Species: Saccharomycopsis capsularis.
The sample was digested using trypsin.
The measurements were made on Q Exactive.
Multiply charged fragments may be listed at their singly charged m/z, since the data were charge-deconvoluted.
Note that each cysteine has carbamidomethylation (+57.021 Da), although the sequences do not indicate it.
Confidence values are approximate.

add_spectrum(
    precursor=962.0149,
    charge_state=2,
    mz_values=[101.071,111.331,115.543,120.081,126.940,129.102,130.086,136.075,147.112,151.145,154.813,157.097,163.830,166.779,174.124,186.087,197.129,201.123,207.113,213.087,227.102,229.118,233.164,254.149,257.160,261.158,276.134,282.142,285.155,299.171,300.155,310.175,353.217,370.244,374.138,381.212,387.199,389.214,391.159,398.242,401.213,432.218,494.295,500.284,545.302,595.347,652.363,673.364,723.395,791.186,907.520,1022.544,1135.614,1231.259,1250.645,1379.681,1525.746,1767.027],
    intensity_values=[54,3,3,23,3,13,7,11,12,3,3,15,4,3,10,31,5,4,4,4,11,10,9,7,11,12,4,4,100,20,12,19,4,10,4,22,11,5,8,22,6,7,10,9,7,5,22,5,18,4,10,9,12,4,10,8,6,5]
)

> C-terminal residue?
Lysine, i.e. K.

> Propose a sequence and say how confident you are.
VGQLFQDLDALAGTIAYK, probability 99%

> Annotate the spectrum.
285.155 (b3), 101.071 (imm Q), 186.087 (internal GQ), 120.081 (imm F), 652.363 (y6), 398.242 (b4), 381.212 (y3), 299.171 (internal GQL), 310.175 (y2), 723.395 (y7), 157.097 (b2), 129.102 (a2), 147.112 (y1), 1135.614 (y11), 300.155 (internal LDA), 261.158 (internal LF), 136.075 (imm Y), 257.160 (a3), 494.295 (y4), 907.520 (y9), 370.244 (a4), 229.118 (internal DL), 1250.645 (y12), 233.164 (internal LF-CO), 1022.544 (y10), 391.159 (internal FQD), 545.302 (b5), 130.086 (y1-NH3), 673.364 (b6), 389.214 (internal QLF), 595.347 (y5), 201.123 (internal DL-CO), 276.134 (internal FQ)

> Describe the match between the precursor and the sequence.
The calculated m/z comes out at 962.0147, for an error of +0.2 ppm.

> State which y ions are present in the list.
y1, y2, y3, y4, y5, y6, y7, y9, y10, y11 and y12.

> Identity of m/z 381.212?
The signal at m/z 381.212 corresponds to y3, namely the last 3 residues (AYK), charge 1+.

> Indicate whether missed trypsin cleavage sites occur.
No.